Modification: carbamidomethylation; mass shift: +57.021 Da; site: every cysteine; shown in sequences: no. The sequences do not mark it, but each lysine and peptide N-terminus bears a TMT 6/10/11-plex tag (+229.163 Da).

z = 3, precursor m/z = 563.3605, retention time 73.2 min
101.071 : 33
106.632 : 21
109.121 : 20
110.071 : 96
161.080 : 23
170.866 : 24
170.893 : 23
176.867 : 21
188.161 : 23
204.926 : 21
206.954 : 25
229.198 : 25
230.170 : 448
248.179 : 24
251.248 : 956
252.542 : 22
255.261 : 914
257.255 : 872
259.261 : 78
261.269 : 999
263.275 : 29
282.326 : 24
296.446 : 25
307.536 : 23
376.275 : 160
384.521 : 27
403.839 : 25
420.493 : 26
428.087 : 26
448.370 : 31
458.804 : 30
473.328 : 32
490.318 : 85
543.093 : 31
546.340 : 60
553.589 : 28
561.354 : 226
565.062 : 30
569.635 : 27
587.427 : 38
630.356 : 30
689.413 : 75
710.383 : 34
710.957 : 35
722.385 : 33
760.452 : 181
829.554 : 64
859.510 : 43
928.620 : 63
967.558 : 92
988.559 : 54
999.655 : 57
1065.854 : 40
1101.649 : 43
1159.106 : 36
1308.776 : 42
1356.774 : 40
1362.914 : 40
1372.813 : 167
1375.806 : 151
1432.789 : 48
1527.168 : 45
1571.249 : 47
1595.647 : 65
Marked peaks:
101.071	imm(Q)
230.170	whole tag
376.275	y1
490.318	y2
561.354	y3
587.427	b1
689.413	y4
760.452	y5
829.554	b3
859.510	y6
928.620	b4
988.559	y7
999.655	b5
1101.649	y8
First choice: KLEVAQANK
Estimated probability: 99%
Not ruled out: nothing close
Modified residues: only the fixed ones | Molecular formula: C67[13C]12H137N16[15N]3O20 | Bonds covered: 8 of 8 | Neutral mass: 1687.060 Da | Order not fixed by the main ion series: none

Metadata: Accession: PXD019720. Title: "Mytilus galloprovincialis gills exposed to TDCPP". Source organism: Mytilus galloprovincialis. Conditions of this sample: run type: fraction series; material: gills; mixed conditions: control, solvent control (acetone) and TDCPP 10 µg/L at 7 and 28 days; extract: high pH reversed-phase peptide fraction; fraction: fraction 6. Enzyme: trypsin. Instrument used: LTQ Orbitrap Elite.